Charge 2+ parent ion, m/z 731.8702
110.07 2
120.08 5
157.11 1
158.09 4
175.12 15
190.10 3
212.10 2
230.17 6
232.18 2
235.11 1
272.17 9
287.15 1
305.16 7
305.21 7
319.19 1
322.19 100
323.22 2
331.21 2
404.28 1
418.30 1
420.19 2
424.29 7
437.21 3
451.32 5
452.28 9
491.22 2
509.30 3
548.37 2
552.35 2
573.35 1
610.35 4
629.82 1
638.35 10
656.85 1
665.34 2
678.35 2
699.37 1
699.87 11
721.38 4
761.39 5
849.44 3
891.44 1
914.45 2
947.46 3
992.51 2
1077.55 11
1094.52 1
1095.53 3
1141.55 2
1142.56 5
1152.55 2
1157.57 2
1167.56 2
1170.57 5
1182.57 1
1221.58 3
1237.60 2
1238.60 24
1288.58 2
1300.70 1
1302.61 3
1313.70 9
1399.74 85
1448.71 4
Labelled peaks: y1+ at 175.12, y2+ at 322.19, y3+ at 437.21, y5+ at 678.35, b1+ at 452.28, b2+ at 509.30, b3+ at 638.35, b7+ at 1141.55, y1-H2O+ at 157.11, y1-NH3+ at 158.09, y2-NH3+ at 305.16, y3-NH3+ at 420.19, y6-CH4SO+ at 761.39, y8-CH4SO+ at 947.46, b4-CH4SO+ at 721.38, b5-CH4SO+ at 849.44, b7-CH4SO+ at 1077.55, a1+ at 424.29, a3+ at 610.35, p-CH4SO++ at 699.87, F immonium at 120.08, tag ion at 305.21
Top candidate: [TMTpro]-FGEM[Oxidation]QLDFR (prob. 99%)
Modified residues: a TMTpro tag on the N-terminus and oxidation on M4; Chemical formula: C59[13C]7H100N14[15N]2O19S; Calculated monoisotopic mass: 1461.7247 Da; Share of listed intensity explained: 51%; Backbone bonds with an ion: 7 of 8

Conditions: The sample under study is from Mus musculus. Sample conditions: strain: C57BL/6J; genotype: wild type; mixed in run: ages 6, 15, 24 and 30 months. The proteins underwent trypsin digestion. MS/MS acquired on Orbitrap Fusion Lumos.